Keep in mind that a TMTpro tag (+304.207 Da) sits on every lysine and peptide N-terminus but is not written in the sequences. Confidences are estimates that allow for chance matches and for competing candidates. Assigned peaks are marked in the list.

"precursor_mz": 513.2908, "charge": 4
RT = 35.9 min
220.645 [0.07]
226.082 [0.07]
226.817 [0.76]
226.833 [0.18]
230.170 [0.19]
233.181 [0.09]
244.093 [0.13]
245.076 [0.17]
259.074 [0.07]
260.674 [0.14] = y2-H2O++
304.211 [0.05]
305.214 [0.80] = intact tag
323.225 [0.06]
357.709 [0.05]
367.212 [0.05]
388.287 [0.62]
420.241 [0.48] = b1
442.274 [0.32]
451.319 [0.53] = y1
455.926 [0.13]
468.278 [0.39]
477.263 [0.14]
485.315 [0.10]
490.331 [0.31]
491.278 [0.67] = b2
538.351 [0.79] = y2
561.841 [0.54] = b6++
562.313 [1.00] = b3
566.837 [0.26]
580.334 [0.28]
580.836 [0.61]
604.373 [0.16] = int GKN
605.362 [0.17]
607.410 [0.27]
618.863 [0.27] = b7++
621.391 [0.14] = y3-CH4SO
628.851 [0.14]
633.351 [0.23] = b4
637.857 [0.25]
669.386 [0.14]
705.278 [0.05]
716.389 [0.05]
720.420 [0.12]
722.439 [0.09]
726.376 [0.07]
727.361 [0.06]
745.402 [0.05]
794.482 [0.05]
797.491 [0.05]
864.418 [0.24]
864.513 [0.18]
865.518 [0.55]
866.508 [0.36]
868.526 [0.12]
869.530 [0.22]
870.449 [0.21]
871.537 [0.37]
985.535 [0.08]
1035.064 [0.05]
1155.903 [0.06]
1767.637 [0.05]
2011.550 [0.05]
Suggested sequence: DAAAGKNEM[Oxidation]SK (confidence 99%)
Mass error: -0.3 ppm
Intensity explained: 39%
Bond coverage: 8 of 10
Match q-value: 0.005
Protein: Peptidyl-prolyl cis-trans isomerase (fkpA, Q6MK44)
Residues: 63-73
Protein's organism: Bdellovibrio bacteriovorus
Measured neutral mass: 2049.134 Da

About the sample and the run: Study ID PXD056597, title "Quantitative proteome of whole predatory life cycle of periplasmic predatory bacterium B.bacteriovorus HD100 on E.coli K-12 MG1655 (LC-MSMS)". The biological material was derived from Bdellovibrio bacteriovorus HD100. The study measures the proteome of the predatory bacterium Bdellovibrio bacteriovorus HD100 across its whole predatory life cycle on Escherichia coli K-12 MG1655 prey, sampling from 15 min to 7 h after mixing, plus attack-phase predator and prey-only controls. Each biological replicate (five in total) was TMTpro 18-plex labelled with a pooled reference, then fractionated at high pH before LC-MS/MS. The sample: strain: HD100 and K-12 MG1655; material: cell pellet; genotype: wild type; medium: Ca/HEPES buffer. The digesting enzyme was trypsin. The peptides were measured on Orbitrap Fusion Lumos.